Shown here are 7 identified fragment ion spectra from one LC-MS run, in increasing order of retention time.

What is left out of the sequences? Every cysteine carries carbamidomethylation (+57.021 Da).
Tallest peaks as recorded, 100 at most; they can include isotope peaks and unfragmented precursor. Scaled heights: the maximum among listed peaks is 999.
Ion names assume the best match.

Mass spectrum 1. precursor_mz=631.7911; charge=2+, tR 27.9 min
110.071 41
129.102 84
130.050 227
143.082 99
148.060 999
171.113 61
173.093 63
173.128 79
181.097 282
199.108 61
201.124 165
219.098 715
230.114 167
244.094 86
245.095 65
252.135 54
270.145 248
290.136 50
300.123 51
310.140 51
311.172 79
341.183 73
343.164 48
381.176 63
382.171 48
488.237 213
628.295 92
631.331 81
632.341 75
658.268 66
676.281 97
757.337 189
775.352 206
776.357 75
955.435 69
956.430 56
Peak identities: 148.060 is y1, 219.098 is y2, 290.136 is y3, 488.237 is y5, 201.124 is b2, 775.352 is b7, 130.050 is y1-H2O, 311.172 is b3-H2O, 628.295 is b6-H2O, 757.337 is b7-H2O, 955.435 is b9-H2O, 173.128 is a2, 143.082 is AA internal, 171.113 is PT-CO internal, 173.093 is TA internal, 181.097 is PT-H2O internal, 199.108 is PT internal, 230.114 is TQ internal, 252.135 is PTA-H2O internal, 270.145 is PTA internal, 341.183 is PTAA internal, 776.357 is b7 isotope, 956.430 is b9-H2O isotope
Potential peptides:
1. VTQTSEEPTAAE, probability 0.90

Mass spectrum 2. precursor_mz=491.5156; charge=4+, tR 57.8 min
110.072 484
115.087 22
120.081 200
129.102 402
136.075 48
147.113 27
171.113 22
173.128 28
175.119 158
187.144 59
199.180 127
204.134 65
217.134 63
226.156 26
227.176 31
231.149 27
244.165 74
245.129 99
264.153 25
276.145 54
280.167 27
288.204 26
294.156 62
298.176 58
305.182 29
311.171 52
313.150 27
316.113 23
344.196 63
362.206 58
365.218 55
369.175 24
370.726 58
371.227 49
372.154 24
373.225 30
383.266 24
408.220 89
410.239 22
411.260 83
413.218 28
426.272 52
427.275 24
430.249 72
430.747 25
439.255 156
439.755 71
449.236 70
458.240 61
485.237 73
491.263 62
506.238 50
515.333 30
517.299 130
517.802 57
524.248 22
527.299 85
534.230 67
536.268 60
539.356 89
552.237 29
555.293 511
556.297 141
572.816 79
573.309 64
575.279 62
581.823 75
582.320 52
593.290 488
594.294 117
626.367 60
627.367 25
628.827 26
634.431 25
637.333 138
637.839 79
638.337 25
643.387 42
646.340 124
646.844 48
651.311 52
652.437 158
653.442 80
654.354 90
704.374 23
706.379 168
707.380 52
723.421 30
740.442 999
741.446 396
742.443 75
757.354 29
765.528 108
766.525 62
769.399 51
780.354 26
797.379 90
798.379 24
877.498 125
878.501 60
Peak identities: 175.119 is y1, 288.204 is y2, 515.333 is y4, 643.387 is y5, 740.442 is y6, 370.726 is y6++, 877.498 is y7, 439.255 is y7++, 517.299 is y9++, 581.823 is y10++, 646.340 is y11++, 769.399 is y13++, 573.309 is b5, 626.367 is y5-NH3, 723.421 is y6-NH3, 362.206 is y6-NH3++, 572.816 is y10-H2O++, 637.333 is y11-H2O++, 311.171 is b3-H2O, 408.220 is b4-H2O, 555.293 is b5-H2O, 654.354 is b6-H2O, 485.237 is b9-H2O++, 199.180 is LI-CO internal, 217.134 is PF-CO internal, 226.156 is KP internal, 227.176 is LI internal, 245.129 is PF internal, 294.156 is GVH internal, 316.113 is EEG internal, 344.196 is PFV internal, 373.225 is KPF internal, 110.072 is H immonium, 120.081 is F immonium, 371.227 is y6++ isotope, 439.755 is y7++ isotope, 517.802 is y9++ isotope, 556.297 is b5-H2O isotope, 582.320 is y10++ isotope, 627.367 is y5-NH3 isotope, 637.839 is y11-H2O++ isotope, 638.337 is y11-H2O++ 2nd isotope, 646.844 is y11++ isotope, 741.446 is y6 isotope, 742.443 is y6 2nd isotope, 878.501 is y7 isotope
Potential peptides:
1. EAKPFVEEGVHPQNLIR, probability 0.99

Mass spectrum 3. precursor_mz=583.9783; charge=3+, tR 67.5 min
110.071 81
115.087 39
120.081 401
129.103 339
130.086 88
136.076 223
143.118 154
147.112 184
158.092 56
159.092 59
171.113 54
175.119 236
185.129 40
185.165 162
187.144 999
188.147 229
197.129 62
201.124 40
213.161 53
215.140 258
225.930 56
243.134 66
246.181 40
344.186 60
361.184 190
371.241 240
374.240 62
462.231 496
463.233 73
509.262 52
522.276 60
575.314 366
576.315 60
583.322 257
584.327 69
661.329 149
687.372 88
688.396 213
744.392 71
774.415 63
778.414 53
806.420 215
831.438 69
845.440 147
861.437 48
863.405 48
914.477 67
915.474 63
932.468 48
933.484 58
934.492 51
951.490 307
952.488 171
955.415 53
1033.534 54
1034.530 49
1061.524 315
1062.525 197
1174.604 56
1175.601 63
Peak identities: 147.112 is y1, 374.240 is y4, 687.372 is y7, 344.186 is y7++, 744.392 is y8, 845.440 is y9, 806.420 is b7, 129.103 is y1-H2O, 130.086 is y1-NH3, 136.076 is Y immonium, 159.092 is W immonium
Potential peptides:
1. KYGSWALVTGPTDGIGK, probability 0.90
Likely also present: FVREELGTELLTGER (3+, m/z 583.64): 175.119 is y1, 361.184 is y3, 462.231 is y4, 575.314 is y5, 661.329 is b5, 688.396 is y6, 774.415 is b6, 831.438 is b7, 1061.524 is b9

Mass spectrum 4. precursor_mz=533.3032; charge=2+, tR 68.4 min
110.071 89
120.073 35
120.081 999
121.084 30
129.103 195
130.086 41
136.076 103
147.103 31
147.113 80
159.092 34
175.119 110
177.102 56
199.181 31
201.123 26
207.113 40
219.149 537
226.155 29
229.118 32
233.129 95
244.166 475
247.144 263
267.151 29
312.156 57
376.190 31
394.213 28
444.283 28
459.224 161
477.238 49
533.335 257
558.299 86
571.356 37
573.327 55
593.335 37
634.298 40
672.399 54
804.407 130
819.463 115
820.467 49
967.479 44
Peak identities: 147.113 is y1, 244.166 is y2, 444.283 is y4, 573.327 is y5, 672.399 is y6, 819.463 is y7, 247.144 is b2, 394.213 is b3, 129.103 is y1-H2O, 130.086 is y1-NH3, 226.155 is y2-H2O, 219.149 is a2, 201.123 is TV internal, 229.118 is VE internal, 376.190 is FVE internal, 477.238 is FVET internal, 120.081 is F immonium, 121.084 is F immonium isotope, 820.467 is y7 isotope
Potential peptides:
1. VFFVETVPK, probability 0.99

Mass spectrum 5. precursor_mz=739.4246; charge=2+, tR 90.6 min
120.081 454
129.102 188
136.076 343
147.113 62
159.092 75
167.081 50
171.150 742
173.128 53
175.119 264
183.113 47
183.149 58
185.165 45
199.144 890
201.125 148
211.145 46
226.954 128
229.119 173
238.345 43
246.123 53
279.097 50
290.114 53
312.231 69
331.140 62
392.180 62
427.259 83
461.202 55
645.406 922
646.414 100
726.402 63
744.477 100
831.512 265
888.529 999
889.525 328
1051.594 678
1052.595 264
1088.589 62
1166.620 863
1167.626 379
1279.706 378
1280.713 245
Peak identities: 175.119 is y1, 645.406 is y5, 744.477 is y6, 831.512 is y7, 888.529 is y8, 1051.594 is y9, 1166.620 is y10, 1279.706 is y11, 199.144 is b2, 312.231 is b3, 427.259 is b4, 171.150 is a2, 183.149 is PI-CO internal, 201.125 is ID-CO internal, 211.145 is PI internal, 229.119 is ID internal, 279.097 is DY internal, 392.180 is IDY internal, 120.081 is F immonium, 136.076 is Y immonium, 646.414 is y5 isotope, 889.525 is y8 isotope, 1052.595 is y9 isotope, 1167.626 is y10 isotope, 1280.713 is y11 isotope
Potential peptides:
1. VVIDYGSVPIFIR, probability 0.99

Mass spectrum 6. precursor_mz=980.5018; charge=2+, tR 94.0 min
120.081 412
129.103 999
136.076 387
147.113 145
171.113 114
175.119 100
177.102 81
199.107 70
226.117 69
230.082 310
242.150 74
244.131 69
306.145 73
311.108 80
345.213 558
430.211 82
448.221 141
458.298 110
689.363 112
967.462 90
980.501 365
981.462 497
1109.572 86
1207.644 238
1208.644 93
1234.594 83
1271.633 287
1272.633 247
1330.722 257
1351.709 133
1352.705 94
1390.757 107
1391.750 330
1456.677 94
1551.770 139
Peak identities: 147.113 is y1, 345.213 is y3, 458.298 is y4, 1271.633 is y10, 448.221 is b4, 689.363 is b6, 967.462 is b8, 129.103 is y1-H2O, 1207.644 is y10-CH4SO, 430.211 is b4-H2O, 177.102 is a2, 980.501 is p++, 171.113 is PT-CO internal, 199.107 is PT internal, 242.150 is QI internal, 244.131 is KD internal, 120.081 is F immonium, 136.076 is Y immonium, 1208.644 is y10-CH4SO isotope, 1272.633 is y10 isotope
Potential peptides:
1. GFKDQIYDIFQM(ox)LPTK, probability 0.90

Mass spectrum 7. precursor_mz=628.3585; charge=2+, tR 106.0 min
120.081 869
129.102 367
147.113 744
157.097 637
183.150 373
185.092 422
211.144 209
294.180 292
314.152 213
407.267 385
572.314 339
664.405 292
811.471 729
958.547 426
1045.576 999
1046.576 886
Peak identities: 147.113 is y1, 294.180 is y2, 407.267 is y3, 664.405 is y6, 811.471 is y7, 958.547 is y8, 1045.576 is y9, 211.144 is b2, 129.102 is y1-H2O, 183.150 is a2, 157.097 is PS-CO internal, 185.092 is PS internal, 120.081 is F immonium, 1046.576 is y9 isotope
Potential peptides:
1. LPSFFSAVLFK, probability 0.99

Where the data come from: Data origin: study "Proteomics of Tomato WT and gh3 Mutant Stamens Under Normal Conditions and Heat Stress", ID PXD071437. Source species: Solanum lycopersicum. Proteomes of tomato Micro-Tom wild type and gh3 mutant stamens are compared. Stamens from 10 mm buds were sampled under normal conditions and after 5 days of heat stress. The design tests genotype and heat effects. Sample conditions: strain: Micro-Tom; material: stamens from 10 mm floral buds. The protease used was trypsin. The spectra were recorded on Q Exactive.